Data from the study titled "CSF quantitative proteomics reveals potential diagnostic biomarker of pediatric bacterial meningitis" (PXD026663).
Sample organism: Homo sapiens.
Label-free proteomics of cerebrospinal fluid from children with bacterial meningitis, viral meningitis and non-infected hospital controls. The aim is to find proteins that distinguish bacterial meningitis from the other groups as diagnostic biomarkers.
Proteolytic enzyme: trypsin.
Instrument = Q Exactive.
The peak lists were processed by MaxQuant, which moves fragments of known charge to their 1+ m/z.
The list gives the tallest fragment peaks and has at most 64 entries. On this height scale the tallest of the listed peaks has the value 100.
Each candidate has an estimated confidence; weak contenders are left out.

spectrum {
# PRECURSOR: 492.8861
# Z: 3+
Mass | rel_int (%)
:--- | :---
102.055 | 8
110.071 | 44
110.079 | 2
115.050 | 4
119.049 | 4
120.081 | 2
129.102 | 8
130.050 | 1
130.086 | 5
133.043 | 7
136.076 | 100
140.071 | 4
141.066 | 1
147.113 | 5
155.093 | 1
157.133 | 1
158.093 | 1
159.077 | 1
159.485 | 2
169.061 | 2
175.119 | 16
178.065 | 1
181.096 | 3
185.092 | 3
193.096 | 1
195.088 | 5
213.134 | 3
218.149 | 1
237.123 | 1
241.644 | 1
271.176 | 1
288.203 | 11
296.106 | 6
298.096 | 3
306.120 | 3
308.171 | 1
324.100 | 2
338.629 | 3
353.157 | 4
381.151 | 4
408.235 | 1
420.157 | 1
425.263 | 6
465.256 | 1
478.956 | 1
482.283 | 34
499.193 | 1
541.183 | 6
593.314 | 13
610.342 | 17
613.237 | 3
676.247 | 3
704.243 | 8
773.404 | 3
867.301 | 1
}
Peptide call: GGEHC[Carbamidomethyl]YYQGHIR (firm)
Formula: C63H89N21O19S
Matched intensity: 84%
Bonds covered: 9 of 11
From protein: Disintegrin and metalloproteinase domain-containing protein 22 (ADAM22, Q9P0K1)
Location: 131-142
Protein's organism: Homo sapiens
Precursor neutral mass: 1475.636 Da
Stretches of unproven order: E3-H4
Peaks accounted for: E immonium at 102.055, H immonium at 110.071, b2+ at 115.050, C(cam) immonium at 133.043, Y immonium at 136.076, y1-NH3+ at 158.093, y1+ at 175.119, internal GH at 195.088, y3++ at 213.134, y4++ at 241.644, y2-NH3+ at 271.176, y2+ at 288.203, internal C[Carbamidomethyl]Y-CO at 296.106, internal HC[Carbamidomethyl] at 298.096, internal GHI at 308.171, internal C[Carbamidomethyl]Y at 324.100, a4+ at 353.157, b4+ at 381.151, y3-NH3+ at 408.235, y3+ at 425.263, y4-NH3+ at 465.256, y4+ at 482.283, b5+ at 541.183, y5-NH3+ at 593.314, y5+ at 610.342, a6+ at 676.247, b6+ at 704.243, y6+ at 773.404, b7+ at 867.301